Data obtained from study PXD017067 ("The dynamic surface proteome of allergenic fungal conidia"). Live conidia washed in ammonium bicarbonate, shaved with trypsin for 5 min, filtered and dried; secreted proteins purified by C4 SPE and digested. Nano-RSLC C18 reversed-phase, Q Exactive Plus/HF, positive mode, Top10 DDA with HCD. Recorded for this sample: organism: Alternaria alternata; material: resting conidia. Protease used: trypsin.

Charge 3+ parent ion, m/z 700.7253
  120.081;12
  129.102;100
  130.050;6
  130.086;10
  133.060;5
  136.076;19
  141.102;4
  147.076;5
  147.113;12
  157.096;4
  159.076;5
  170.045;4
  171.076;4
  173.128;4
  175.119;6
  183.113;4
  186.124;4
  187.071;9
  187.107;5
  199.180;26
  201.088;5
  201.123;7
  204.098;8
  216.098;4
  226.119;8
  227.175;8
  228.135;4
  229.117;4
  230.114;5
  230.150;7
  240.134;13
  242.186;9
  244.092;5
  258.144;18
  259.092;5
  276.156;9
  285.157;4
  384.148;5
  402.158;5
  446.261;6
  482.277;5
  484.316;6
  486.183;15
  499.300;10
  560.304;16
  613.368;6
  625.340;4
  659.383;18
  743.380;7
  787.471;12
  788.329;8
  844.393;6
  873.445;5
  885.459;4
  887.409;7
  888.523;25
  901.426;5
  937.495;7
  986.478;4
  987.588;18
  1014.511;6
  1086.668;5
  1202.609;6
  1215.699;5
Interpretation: ILKENSAEEVVTKVNGIEK (confident, 99%)
Mods: none; Monoisotopic mass: 2099.1474 Da; Precursor error: +3.2 ppm; Neutral mass: 2099.154 Da
Matched peaks:
* 147.113 = y1
* 276.156 = y2
* 446.261 = y4
* 560.304 = y5
* 659.383 = y6
* 787.471 = y7
* 888.523 = y8
* 987.588 = y9
* 1086.668 = y10
* 1215.699 = y11
* 873.445 = y16²⁺
* 937.495 = y17²⁺
* 227.175 = b2
* 484.316 = b4
* 885.459 = b8
* 1014.511 = b9
* 129.102 = y1-H2O
* 130.086 = y1-NH3
* 258.144 = y2-H2O
* 743.380 = y14-NH3²⁺
* 199.180 = a2
* 285.157 = internal NGI